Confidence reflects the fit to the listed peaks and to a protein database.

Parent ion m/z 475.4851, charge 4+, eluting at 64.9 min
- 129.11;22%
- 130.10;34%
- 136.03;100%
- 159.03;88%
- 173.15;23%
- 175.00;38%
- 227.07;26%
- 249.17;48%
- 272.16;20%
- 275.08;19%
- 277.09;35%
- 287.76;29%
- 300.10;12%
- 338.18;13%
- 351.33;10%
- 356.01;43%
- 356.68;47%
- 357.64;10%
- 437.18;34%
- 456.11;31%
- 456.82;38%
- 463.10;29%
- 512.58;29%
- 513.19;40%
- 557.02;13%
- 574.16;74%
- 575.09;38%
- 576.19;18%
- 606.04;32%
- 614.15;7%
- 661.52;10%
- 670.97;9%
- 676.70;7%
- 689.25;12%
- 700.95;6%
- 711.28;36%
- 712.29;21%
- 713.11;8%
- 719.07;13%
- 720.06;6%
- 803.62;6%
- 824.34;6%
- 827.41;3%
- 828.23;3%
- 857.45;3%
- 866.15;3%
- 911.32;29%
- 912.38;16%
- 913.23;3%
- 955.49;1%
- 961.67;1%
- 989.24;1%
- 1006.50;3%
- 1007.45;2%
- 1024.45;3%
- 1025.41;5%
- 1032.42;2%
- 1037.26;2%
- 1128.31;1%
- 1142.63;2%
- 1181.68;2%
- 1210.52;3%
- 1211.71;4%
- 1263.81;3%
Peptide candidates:
  YLADPEWLSIHHFDR: 99%
Chemical formula: C89H123N23O24; Calculated monoisotopic mass: 1897.9111 Da; Intensity explained: 62%; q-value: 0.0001; Observed mass: 1897.911 Da
Identified fragments: immonium Y 136.03 | immonium W 159.03 | y4 574.16 | a2 249.17 | y5²⁺ 356.01 | y8²⁺ 513.19 | y1 175.00 | y5 711.28 | b2 277.09 | y3 437.18 | y9²⁺ 606.04 | y7²⁺ 456.11 | y4²⁺ 287.76 | b4 463.10 | y7 911.32 | y5+i 712.29 | y7+i 912.38 | y11²⁺ 719.07 | b6 689.25 | y6 824.34 | y9 1210.52 | y8 1024.45 | y8-H2O 1006.50 | y8-H2O+i 1007.45

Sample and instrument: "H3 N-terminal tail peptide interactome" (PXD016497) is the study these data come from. The analysed material came from Xenopus laevis. Sample conditions: material: egg extract; extract: biotinylated H3.3 N-terminal tail peptide pull-down, streptavidin beads. Proteins were digested with trypsin. MS instrument: Orbitrap Fusion | fragmentation: HCD. MS2 resolution: low (0.5 m/z tolerance).